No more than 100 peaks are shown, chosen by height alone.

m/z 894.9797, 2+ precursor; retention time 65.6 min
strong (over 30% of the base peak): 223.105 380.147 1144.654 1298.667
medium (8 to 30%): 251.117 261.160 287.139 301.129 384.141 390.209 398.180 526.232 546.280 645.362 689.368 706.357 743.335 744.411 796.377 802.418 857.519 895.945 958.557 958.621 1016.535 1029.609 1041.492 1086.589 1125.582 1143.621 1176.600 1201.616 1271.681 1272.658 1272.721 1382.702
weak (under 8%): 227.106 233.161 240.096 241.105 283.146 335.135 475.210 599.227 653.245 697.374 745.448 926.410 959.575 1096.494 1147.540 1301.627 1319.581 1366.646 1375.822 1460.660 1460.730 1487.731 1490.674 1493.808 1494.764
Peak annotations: 546.280 y4+, 645.362 y5+, 744.411 y6+, 857.519 y7+, 958.557 y8+, 1029.609 y9+, 1143.621 y10+, 1271.681 y11+, 261.160 b2+, 390.209 b3+, 287.139 y2-NH3+, 1382.702 y12-NH3+, 743.335 b6-NH3+, 233.161 a2+
Assignment: FLEQQNATLVVEIER
Assignment confidence: 99%
PTMs: none; Chemical formula: C79H129N21O26; Precursor mass error: +1.7 ppm; Explained intensity: 27%; Cleavages seen: 10 of 14; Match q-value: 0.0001

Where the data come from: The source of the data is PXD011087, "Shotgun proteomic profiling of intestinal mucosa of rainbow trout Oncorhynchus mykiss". Source species: Oncorhynchus mykiss. Sample details: material: posterior intestinal mucosa; treatment: mock exposure (sterile tryptic soya broth); time: 3 days post exposure; extract: FASP tryptic digest. Enzyme: trypsin. The instrument was TripleTOF 5600.